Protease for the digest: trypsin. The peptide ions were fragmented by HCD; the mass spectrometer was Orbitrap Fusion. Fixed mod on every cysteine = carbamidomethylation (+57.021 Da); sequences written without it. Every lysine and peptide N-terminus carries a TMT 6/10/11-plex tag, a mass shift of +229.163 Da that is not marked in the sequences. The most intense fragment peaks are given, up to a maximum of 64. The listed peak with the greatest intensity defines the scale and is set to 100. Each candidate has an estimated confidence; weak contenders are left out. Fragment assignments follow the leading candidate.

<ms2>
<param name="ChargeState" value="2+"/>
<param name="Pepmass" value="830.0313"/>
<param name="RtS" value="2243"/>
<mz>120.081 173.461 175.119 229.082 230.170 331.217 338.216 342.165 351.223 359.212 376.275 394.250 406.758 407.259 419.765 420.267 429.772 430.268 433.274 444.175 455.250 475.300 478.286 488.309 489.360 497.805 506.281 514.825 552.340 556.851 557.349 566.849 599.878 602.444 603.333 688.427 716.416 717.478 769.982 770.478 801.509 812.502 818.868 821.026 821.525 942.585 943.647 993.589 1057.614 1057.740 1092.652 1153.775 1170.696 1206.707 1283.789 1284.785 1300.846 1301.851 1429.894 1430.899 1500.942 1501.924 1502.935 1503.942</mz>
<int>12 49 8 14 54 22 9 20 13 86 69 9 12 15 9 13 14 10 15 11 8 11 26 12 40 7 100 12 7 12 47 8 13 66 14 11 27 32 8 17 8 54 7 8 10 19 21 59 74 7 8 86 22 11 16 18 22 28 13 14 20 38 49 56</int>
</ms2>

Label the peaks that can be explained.
120.081 -> imm. F, 230.170 -> cleaved tag, 331.217 -> a1+, 359.212 -> b1+, 376.275 -> y1+, 478.286 -> a2+, 489.360 -> y2+, 506.281 -> b2+, 552.340 -> PLLLD internal, 602.444 -> y3+, 603.333 -> b3+, 688.427 -> a4+, 716.416 -> b4+, 717.478 -> y4+, 821.026 -> parent-H2O++, 821.525 -> parent-H2O++ M+1, 942.585 -> b6+, 943.647 -> y6+, 1057.614 -> b7+, 1153.775 -> y8+, 1170.696 -> b8+, 1283.789 -> b9+, 1284.785 -> b9+ M+1, 1300.846 -> y9+, 1301.851 -> y9+ M+1

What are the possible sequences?
EFPLLLDIIK (99%)

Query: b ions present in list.
b1, b2, b3, b4, b6, b7, b8 and b9.